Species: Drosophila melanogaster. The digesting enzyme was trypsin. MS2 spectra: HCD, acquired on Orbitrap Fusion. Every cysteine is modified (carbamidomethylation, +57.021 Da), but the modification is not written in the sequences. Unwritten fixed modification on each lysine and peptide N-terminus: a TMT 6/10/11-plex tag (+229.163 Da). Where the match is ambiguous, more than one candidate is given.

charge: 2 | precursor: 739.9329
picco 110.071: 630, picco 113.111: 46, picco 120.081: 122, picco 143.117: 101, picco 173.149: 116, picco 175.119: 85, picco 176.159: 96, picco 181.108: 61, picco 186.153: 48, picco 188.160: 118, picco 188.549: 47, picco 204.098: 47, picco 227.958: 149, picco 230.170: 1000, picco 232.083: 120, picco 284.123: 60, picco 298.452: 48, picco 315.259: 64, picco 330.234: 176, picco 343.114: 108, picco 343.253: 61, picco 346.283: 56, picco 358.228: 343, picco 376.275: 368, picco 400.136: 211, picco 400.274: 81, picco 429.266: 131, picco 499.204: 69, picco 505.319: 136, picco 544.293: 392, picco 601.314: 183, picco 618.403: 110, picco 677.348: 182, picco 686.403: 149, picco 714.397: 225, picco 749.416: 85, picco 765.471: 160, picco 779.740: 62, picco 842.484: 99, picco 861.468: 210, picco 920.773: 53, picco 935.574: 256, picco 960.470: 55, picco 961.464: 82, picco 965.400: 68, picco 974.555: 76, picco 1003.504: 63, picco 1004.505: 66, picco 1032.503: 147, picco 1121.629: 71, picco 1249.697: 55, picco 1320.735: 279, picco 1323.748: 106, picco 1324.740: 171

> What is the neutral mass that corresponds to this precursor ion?
1477.851 Da, the result of (m/z minus 1.00728) times 2.

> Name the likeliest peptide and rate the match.
QADGIFLEK - 0.99

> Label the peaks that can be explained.
  230.170 whole tag
  544.293 b3
  376.275 y1
  358.228 b1
  935.574 y6
  714.397 b5
  861.468 b6
  601.314 b4
  330.234 a1
  765.471 y4
  686.403 a5
  505.319 y2
  429.266 b2
  120.081 imm F
  618.403 y3
  974.555 b7

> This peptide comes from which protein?
CG12909 protein (CG12909, A0AP71), residues 222 to 230 (other genes whose proteins hold it: 1).

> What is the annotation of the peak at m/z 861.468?
Ion: b6. m/z: 861.468. Corresponds to the first 6 residues (QADGIF), charge 1+.

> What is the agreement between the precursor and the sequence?
Compared with the calculated m/z (739.9346), the error amounts to -2.3 ppm.

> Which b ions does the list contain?
b1, b2, b3, b4, b5, b6 and b7.